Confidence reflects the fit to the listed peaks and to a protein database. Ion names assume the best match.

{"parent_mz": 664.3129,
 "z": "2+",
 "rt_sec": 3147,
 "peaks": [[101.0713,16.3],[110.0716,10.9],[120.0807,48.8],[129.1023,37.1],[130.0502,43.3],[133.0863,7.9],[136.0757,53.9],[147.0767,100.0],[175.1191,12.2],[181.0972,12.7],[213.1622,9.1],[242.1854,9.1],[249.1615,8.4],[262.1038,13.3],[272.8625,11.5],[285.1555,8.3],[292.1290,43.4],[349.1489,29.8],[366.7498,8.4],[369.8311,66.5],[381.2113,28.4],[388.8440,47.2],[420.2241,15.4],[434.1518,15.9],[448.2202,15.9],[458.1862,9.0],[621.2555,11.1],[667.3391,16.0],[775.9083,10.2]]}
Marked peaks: 147.0767 y1 | 262.1038 y2 | 434.1518 y4 | 292.1290 b2 | 349.1489 b3 | 448.2202 b4 | 130.0502 y1-NH3 | 420.2241 a4 | 213.1622 internal VI | 285.1555 internal QGV | 101.0713 Imm-Q | 136.0757 Imm-Y
Ranked matches:
1. YQGVIYGIDGDQ 99%
Modifications: none; Formula: C59H86N14O21; Mass error: +1.5 ppm; Intensity explained: 51%; Bond coverage: 6 of 11; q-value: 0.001; Source protein: Poly(A) ribonuclease POP2 (POP2, P39008); Residues: 422-433; Protein's organism: Saccharomyces cerevisiae; Measured neutral mass: 1326.611 Da; Order taken from the database: Y1-Q2, I5-I8, D9-G10

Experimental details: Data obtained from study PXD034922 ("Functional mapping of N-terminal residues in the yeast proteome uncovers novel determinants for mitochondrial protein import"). The sample originates from Saccharomyces cerevisiae. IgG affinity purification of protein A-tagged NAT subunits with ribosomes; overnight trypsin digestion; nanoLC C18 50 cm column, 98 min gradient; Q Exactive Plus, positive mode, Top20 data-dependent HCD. Sample details: strain: BY4741; material: cells; genotype: ARD1-protein A tagged; treatment: bait Ard1p (NatA); extract: IgG affinity purification of translating ribosomes (sel-TRAP). Digestion of the proteins employed trypsin. The experiment used HCD for fragmentation.